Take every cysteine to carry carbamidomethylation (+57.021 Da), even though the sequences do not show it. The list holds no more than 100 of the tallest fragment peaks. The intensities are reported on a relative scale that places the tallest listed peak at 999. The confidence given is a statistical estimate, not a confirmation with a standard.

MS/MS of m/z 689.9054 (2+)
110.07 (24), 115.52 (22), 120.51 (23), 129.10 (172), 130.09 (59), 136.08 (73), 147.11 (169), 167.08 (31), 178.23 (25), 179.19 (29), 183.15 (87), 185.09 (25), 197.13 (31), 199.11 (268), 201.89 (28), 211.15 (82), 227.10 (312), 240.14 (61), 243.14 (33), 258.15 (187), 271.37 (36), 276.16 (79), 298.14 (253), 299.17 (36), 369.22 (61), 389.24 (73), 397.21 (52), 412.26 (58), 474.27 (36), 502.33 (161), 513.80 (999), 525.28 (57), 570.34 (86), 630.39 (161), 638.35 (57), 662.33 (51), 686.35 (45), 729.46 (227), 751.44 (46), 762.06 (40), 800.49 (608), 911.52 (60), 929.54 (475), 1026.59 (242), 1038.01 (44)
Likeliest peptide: (pyro)-QKLPEAVQLIEK, 99%
Cleavages seen: 10 of 11
Organism: Homo sapiens
Order not fixed by the main ion series: Q1-K2
Fragment annotation: 129.10 [y1-H2O], 130.09 [y1-NH3], 147.11 [y1], 183.15 [LP-CO internal], 199.11 [PE-CO internal], 211.15 [LP internal], 227.10 [PE internal], 240.14 [b2], 243.14 [IE internal], 258.15 [y2-H2O], 276.16 [y2], 298.14 [PEA internal], 299.17 [AVQ internal], 389.24 [y3], 397.21 [PEAV internal], 412.26 [AVQL internal], 502.33 [y4], 513.80 [y9^2], 570.34 [y10^2], 630.39 [y5], 638.35 [PEAVQL internal], 729.46 [y6], 800.49 [y7], 911.52 [y8-H2O], 929.54 [y8], 1026.59 [y9]

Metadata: Sample source (organism): Homo sapiens. Tandem mass spectra were obtained by HCD.